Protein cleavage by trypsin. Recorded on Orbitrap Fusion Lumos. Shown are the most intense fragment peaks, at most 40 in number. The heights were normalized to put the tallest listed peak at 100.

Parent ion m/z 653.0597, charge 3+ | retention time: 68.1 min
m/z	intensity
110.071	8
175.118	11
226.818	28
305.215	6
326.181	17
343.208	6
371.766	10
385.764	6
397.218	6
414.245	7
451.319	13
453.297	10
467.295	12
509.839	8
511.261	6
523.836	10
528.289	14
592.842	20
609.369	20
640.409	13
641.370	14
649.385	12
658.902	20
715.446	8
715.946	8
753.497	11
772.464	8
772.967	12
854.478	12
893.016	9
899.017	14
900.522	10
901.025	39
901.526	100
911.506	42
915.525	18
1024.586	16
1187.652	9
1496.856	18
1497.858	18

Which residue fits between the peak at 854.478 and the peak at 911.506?
Here the gap is 57.028, a match for glycine (G) with its residue mass of 57.021.

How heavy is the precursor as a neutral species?
Using (m/z − 1.00728) × 3, the mass is 1956.157 Da.

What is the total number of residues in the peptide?
Residues: 16.

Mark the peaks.
175.12 (y1); 343.21 (y3); 414.25 (y4); 528.29 (y5); 641.37 (y6); 854.48 (y9); 911.51 (y10); 1024.59 (y11); 1187.65 (y12); 1496.86 (y15); 385.76 (b4 2+); 467.30 (b5 2+); 523.84 (b6 2+); 609.37 (b9 2+); 658.90 (b10 2+); 715.45 (b11 2+); 772.46 (b12 2+); 326.18 (y3-NH3); 397.22 (y4-NH3); 511.26 (y5-NH3); 640.41 (b3-NH3); 753.50 (b4-NH3); 305.22 (intact tag); 715.95 (b11 2+ isotope); 772.97 (b12 2+ isotope); 1497.86 (y15 isotope)

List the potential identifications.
{"(tmtpro)-RPVLYLGGGVINAPAR": 0.99}

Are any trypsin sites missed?
It has none.

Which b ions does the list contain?
b4, b5, b6, b9, b10, b11 and b12.

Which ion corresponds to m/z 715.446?
The ion b11 2+ accounts for m/z 715.446: the first 11 residues (RPVLYLGGGVI), charge 2+.